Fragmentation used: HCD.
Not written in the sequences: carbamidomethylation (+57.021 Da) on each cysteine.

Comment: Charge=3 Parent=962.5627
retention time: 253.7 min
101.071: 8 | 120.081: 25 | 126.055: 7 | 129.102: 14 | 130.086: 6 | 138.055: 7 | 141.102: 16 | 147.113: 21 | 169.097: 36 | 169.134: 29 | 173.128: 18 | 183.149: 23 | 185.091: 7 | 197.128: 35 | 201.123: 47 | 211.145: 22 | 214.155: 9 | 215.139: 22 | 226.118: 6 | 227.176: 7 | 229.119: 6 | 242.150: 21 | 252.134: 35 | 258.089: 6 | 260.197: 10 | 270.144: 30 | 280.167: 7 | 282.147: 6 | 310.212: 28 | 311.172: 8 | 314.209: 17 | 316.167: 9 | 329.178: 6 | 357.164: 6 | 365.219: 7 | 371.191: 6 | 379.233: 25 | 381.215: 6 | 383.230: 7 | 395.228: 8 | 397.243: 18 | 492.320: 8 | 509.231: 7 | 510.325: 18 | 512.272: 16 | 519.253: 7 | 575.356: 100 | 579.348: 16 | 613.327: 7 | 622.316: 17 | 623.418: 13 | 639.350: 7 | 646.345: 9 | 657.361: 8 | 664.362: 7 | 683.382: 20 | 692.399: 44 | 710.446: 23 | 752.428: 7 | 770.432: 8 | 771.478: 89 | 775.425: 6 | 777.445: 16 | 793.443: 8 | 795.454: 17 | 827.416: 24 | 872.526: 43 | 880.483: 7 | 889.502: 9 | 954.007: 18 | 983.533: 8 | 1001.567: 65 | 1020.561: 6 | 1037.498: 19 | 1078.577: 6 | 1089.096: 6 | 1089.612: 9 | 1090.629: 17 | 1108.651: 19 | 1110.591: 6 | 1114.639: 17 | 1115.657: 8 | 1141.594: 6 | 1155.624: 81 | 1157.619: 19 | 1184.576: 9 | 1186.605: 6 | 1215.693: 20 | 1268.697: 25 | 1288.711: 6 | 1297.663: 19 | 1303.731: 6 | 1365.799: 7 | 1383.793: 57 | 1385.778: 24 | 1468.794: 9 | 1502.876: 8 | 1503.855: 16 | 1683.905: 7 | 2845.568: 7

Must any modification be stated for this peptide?
Nope.

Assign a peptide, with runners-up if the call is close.
1. SLLPVLSPTSLPSPLPATLETPVPAFLK (confidence 99%)

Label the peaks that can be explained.
147.113 y1 | 260.197 y2 | 575.356 y5 | 771.478 y7 | 872.526 y8 | 1001.567 y9 | 1114.639 y10 | 1215.693 y11 | 1383.793 y13 | 692.399 y13(2+) | 889.502 y17(2+) | 201.123 b2 | 314.209 b3 | 510.325 b5 | 623.418 b6 | 710.446 b7 | 1108.651 b11 | 1502.876 b15 | 129.102 y1-18 | 130.086 y1-17 | 1365.799 y13-18 | 492.320 b5-18 | 173.128 a2 | 141.102 int PA-28 | 169.097 int PA | 169.134 int PV-28 | 183.149 int LP-28 | 185.091 int SP | 197.128 int PV | 211.145 int LP | 215.139 int TL | 227.176 int LL | 252.134 int PAT-18 | 270.144 int PAT | 282.147 int PSP | 310.212 int LPV | 316.167 int PAF | 365.219 int PVPA | 379.233 int PLPA | 383.230 int LPAT | 395.228 int LPSP | 397.243 int PVLS | 512.272 int PATLE | 120.081 imm. F